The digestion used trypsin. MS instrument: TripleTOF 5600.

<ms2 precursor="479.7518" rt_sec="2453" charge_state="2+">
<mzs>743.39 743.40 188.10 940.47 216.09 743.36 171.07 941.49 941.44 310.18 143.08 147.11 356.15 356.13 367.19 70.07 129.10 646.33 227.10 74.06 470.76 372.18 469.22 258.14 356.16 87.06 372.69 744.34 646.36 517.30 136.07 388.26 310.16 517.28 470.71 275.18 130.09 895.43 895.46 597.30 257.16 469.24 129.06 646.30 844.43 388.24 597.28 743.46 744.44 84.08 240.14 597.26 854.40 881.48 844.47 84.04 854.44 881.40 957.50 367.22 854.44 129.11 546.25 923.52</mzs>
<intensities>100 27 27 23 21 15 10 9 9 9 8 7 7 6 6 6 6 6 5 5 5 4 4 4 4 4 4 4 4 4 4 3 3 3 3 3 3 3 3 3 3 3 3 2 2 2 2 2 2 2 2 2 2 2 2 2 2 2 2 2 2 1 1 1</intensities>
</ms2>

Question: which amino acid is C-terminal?
Lysine [K].

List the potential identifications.
NTPEEIQK, 0.99

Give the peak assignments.
imm(P) 70.07 | imm(T) 74.06 | imm(E-18) 84.04 | imm(K-17) 84.08 | a1 87.06 | y1-18 129.10 | y1-17 130.09 | y1 147.11 | a2 188.10 | b2 216.09 | int(PE) 227.10 | y2-18 257.16 | y2-17 258.14 | y2 275.18 | int(PEE) 356.15 | y3 388.26 | int(PEEI) 469.22 | precursor-18(2+) 470.76 | y4 517.30 | int(PEEIQ) 597.28 | y5 646.33 | y6 743.39 | y7 844.43

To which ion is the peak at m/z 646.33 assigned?
The peak at m/z 646.33 belongs to y5, i.e. the last 5 residues (EEIQK), charge 1+.

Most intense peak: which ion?
Ion y6 is the peak at m/z 743.39: the last 6 residues (PEEIQK), charge 1+.

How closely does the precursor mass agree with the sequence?
Calculation gives m/z 479.7456, hence an error of +12.8 ppm.